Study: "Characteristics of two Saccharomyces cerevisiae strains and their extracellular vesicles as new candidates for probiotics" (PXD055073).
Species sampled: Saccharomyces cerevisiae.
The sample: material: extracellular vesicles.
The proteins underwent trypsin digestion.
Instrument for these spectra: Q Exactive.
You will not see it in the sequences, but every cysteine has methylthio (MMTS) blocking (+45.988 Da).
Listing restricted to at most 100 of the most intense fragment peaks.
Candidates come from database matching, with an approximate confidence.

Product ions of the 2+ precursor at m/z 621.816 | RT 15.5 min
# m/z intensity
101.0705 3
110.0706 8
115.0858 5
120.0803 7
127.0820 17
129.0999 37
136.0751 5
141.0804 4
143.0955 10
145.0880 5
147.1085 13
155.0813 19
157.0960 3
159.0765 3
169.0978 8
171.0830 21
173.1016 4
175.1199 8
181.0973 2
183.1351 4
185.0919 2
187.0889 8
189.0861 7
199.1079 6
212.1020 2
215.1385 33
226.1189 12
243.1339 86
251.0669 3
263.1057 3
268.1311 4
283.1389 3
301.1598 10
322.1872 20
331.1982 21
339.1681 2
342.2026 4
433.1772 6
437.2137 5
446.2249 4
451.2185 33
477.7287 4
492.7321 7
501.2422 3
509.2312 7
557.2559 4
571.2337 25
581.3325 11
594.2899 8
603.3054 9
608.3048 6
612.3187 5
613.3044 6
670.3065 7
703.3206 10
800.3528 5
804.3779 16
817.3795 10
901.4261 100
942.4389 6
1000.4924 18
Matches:
- IEVPTEQDPSK 99%
Modifications: none
Molecular formula: C53H87N13O21
Monoisotopic mass: 1241.6139 Da
Intensity explained: 52%
Bonds covered: 6 of 10
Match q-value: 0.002
Organism: Saccharomyces cerevisiae
Termini: one end was not made by the enzyme
Peak annotations: 901.43 [y8], 243.13 [b2], 451.22 [y8(2+)], 215.14 [a2], 571.23 [internal PTEQD], 331.20 [y3], 1000.49 [y9], 804.38 [y7], 703.32 [y6], 199.11 [internal PT], 613.30 [parent-17(2+)], 342.20 [b3], 557.26 [y5-17], 446.22 [y4], 101.07 [imm(Q)], 157.10 [internal PS-28], 181.10 [internal PT-18], 185.09 [internal PS]